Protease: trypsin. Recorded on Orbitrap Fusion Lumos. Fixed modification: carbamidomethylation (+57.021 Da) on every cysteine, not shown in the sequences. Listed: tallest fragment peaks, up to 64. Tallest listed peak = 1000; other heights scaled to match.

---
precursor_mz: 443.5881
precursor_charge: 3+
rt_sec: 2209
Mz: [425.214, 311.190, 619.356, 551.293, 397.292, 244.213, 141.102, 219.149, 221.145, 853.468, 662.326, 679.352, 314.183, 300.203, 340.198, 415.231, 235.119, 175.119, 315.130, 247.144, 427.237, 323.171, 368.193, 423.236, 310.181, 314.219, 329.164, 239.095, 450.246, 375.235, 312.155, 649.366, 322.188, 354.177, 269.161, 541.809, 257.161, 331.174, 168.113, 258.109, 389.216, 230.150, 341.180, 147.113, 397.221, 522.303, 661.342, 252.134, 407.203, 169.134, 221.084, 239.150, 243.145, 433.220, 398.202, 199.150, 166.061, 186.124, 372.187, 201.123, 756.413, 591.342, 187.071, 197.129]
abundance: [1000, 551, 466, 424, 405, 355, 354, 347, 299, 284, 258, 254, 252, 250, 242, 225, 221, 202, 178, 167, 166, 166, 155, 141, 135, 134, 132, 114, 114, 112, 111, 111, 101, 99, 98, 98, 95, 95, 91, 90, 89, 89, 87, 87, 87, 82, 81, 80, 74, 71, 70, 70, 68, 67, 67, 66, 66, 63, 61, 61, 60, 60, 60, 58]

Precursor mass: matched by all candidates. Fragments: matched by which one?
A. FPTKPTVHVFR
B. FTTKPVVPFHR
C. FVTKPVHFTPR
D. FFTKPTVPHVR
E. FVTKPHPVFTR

Option: E; peptide: FVTKPHPVFTR.

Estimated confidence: 99%
Annotation: 175.119 y1, 219.149 a2, 247.144 b2, 310.181 y5++, 423.236 y3, 427.237 y7++, 522.303 y4, 541.809 y9++, 591.342 y10++, 619.356 y5, 679.352 PHPVFT internal, 756.413 y6, 853.468 y7